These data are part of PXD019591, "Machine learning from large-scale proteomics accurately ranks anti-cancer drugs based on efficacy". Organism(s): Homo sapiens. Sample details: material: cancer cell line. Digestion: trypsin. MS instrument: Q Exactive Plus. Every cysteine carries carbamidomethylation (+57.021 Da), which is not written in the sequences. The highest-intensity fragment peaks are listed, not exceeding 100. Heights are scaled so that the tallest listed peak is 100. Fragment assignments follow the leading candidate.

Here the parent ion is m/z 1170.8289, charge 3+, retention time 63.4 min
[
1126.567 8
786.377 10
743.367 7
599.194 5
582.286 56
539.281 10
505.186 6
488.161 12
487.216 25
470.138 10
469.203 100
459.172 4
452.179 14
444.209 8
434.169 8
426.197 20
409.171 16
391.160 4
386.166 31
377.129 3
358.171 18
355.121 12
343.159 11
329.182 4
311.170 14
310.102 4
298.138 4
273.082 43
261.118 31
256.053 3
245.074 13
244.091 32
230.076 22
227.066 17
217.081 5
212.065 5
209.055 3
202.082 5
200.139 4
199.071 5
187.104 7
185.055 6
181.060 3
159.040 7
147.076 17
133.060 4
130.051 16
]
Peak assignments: 147.076 y1 +Q, 261.118 y2 +N, 505.186 y4 +DE, 159.040 b1 +(+43.01)-D, 273.082 b2 +N, 386.166 b3 +L, 487.216 b4 +T, 786.377 b6 +LW, 130.051 y1-NH3, 244.091 y2-NH3, 488.161 y4-NH3, 256.053 b2-NH3, 469.203 b4-H2O, 582.286 b5-H2O, 358.171 a3, 217.081 ED-CO internal, 227.066 ED-H2O internal, 230.076 GDG internal, 245.074 ED internal, 311.170 NLT-H2O internal, 329.182 NLT internal, 343.159 QDV internal, 459.172 DVED internal
Best hit: (+43.01)-DNLTLWTSDM(+15.99)QGDGEEQNKEALQDVEDENQ
Estimated confidence: 40%